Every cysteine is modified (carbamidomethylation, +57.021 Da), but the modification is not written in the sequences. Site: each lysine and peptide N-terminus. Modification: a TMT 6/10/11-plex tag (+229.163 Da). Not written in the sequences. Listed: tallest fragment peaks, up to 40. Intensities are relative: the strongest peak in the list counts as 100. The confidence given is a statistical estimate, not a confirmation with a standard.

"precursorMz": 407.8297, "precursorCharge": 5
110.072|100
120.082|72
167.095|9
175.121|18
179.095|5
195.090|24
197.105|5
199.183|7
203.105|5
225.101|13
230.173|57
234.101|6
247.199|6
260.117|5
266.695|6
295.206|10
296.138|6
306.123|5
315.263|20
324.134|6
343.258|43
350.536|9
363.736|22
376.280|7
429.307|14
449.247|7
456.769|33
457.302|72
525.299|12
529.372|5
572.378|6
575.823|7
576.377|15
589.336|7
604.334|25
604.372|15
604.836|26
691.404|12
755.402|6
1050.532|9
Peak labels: imm H (110.072), imm F (120.082), int HG-28 (167.095), y_1 (175.121), int HG (195.090), int SH-28 (197.105), int SH (225.101), intact tag (230.173), y_2^2 (266.695), y_3^2 (295.206), int HGT (296.138), int HGE-18 (306.123), a_1 (315.263), int HGE (324.134), b_1 (343.258), y_7^3 (350.536), y_4^2 (363.736), a_2 (429.307), y_6^2 (456.769), b_2 (457.302), y_7^2 (525.299), y_3-17 (572.378), y_8^2 (575.823), a_3 (576.377), y_9^2 (604.334), b_3 (604.372), y_9^2 13C (604.836), b_4 (691.404)
Candidate peptides:
  LNFSHGTHGEHGKR - 0.99
Modified residues: only the fixed ones | Molecular formula: C83[13C]8H141N27[15N]2O24 | Theoretical neutral mass: 2034.0913 Da | Error: +10.2 ppm | Matched intensity: 90% | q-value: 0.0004 | Protein: Pyruvate kinase (Dhaf_2755, B8FWG8) | Order not shown by the fragments: G9-E10

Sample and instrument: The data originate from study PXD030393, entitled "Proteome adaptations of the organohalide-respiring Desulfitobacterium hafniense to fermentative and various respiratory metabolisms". The sample was sourced from Desulfitobacterium hafniense DCB-2. Sample conditions: strain: DCB-2; material: cells; extract: OFF-Gel peptide fraction; fraction: 12. For digestion, trypsin was used. Fragmentation was carried out by HCD, with Orbitrap Fusion Lumos as the instrument.